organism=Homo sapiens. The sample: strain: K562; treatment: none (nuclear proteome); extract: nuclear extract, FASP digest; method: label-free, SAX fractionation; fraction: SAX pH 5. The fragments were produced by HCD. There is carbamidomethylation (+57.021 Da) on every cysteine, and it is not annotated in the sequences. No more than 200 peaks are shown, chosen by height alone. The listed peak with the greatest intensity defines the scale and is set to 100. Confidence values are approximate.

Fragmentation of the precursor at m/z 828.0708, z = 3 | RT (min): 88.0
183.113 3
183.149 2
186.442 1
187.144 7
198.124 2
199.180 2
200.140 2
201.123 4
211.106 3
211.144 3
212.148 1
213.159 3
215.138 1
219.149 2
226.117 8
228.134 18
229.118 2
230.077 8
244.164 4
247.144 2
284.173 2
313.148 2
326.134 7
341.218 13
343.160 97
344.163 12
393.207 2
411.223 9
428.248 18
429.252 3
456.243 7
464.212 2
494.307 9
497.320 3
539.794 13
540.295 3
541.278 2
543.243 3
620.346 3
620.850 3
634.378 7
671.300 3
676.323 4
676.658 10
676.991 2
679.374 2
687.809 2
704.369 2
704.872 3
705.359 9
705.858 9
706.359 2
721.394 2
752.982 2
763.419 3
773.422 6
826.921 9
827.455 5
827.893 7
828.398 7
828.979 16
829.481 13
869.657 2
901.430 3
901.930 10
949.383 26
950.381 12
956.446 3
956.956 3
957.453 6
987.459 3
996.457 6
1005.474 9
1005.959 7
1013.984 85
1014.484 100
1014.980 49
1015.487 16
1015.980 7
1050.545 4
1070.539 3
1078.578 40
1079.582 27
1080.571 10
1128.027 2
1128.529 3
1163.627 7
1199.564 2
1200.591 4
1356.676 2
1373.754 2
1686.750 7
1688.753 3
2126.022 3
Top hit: LNDIPQSTEQYDPFAEHRPPK, confident
Precursor mass error: -0.8 ppm; Matched intensity: 68%; Bond coverage: 11 of 20; Source protein: Splicing factor 3B subunit 1 (SF3B1, O75533); Location: 91-111; Taxon: Homo sapiens; Stretches of unproven order: L1-N2, P5-Q6, S7-Q10, Y11-D12, P13-A15, P20-K21
Fragment ions: IP-CO internal = 183.149 | PQ-CO internal = 198.124 | a2 = 200.140 | DI-CO internal = 201.123 | b2-NH3 = 211.106 | IP internal = 211.144 | PQ internal = 226.117 | b2 = 228.134 | DI internal = 229.118 | ND internal = 230.077 | y2 = 244.164 | PQS internal = 313.148 | b3-NH3 = 326.134 | y3 = 341.218 | b3 = 343.160 | b3 13C = 344.163 | a4 = 428.248 | a4 13C = 429.252 | b4 = 456.243 | y4 = 497.320 | y9^2 = 539.794 | y9^2 13C = 540.295 | PQSTE internal = 543.243 | y5 = 634.378 | PQSTEQ internal = 671.300 | y6 = 763.419 | y15^2 = 901.430 | y16-H2O^2 = 956.446 | y16-H2O^2 13C = 956.956 | y16-H2O^2 13C2 = 957.453 | y17-NH3^2 = 1005.474 | y17^2 = 1013.984 | y17^2 13C = 1014.484 | y17^2 13C2 = 1014.980 | y17^2 13C3 = 1015.487 | y18^2 = 1070.539 | y9 = 1078.578 | y9 13C = 1079.582 | y19^2 = 1128.027 | y19^2 13C = 1128.529 | y11 = 1356.676